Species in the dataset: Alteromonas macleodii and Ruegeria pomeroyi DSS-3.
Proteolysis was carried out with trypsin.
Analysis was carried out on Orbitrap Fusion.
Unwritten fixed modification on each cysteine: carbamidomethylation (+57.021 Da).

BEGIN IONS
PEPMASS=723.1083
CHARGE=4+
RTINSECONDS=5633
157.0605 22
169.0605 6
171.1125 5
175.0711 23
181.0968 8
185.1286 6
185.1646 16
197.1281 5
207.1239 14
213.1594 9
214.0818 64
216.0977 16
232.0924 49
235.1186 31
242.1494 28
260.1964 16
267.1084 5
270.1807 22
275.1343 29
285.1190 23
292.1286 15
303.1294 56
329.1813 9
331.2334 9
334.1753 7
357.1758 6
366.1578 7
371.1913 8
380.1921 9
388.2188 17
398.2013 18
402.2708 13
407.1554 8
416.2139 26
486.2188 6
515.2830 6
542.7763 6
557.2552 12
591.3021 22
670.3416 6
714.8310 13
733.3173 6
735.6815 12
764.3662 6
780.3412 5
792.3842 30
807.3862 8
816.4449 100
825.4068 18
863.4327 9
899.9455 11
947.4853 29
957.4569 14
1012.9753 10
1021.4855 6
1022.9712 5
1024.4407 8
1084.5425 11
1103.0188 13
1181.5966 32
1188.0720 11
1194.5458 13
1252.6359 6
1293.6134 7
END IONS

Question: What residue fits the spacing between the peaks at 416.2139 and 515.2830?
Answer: A gap of 99.0691 fits valine (V), residue mass 99.0684.

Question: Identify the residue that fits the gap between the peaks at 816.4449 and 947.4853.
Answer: Gap of 131.0404 observed, consistent with residue mass 131.0405 for methionine (M).

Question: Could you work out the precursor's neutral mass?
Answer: 2888.404 Da [(m/z − 1.00728) × 4].

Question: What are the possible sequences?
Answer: SSGALVGLYQDGKTEMAPHMPTSEAALK
Probability correct: 99%

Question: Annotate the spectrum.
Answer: [(157.0605, "b2-H2O"), (171.1125, "int. GL"), (175.0711, "b2"), (185.1286, "int. AL"), (185.1646, "int. LV-CO"), (207.1239, "int. PH-CO"), (213.1594, "int. LV"), (214.0818, "b3-H2O"), (216.0977, "int. SGA"), (232.0924, "b3"), (235.1186, "int. PH"), (242.1494, "int. GAL"), (260.1964, "y2"), (270.1807, "int. LVG"), (275.1343, "a4"), (285.1190, "b4-H2O"), (292.1286, "int. YQ"), (303.1294, "b4"), (329.1813, "int. SGAL"), (331.2334, "y3"), (334.1753, "int. GLY"), (366.1578, "int. PHM"), (388.2188, "a5"), (398.2013, "b5-H2O"), (402.2708, "y4"), (407.1554, "int. YQD"), (416.2139, "b5"), (486.2188, "int. PTSEA"), (515.2830, "b6"), (542.7763, "y10++"), (557.2552, "int. PTSEAA"), (591.3021, "y11++"), (735.6815, "y20+++"), (792.3842, "y22+++"), (807.3862, "y15++"), (816.4449, "y8"), (825.4068, "y23+++"), (899.9455, "y17++"), (947.4853, "y9"), (957.4569, "y18++"), (1012.9753, "y19-NH3++"), (1021.4855, "y19++"), (1084.5425, "y10"), (1103.0188, "y20++"), (1181.5966, "y11"), (1188.0720, "y22++"), (1252.6359, "y12")]

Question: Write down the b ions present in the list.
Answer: b2, b3, b4, b5 and b6.

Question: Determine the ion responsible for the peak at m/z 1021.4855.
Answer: Peak at m/z 1021.4855, assigned y19++: the last 19 residues (QDGKTEMAPHMPTSEAALK), charge 2+.

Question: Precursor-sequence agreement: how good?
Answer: The theoretical value, m/z 723.1085, yields a relative error of -0.3 ppm.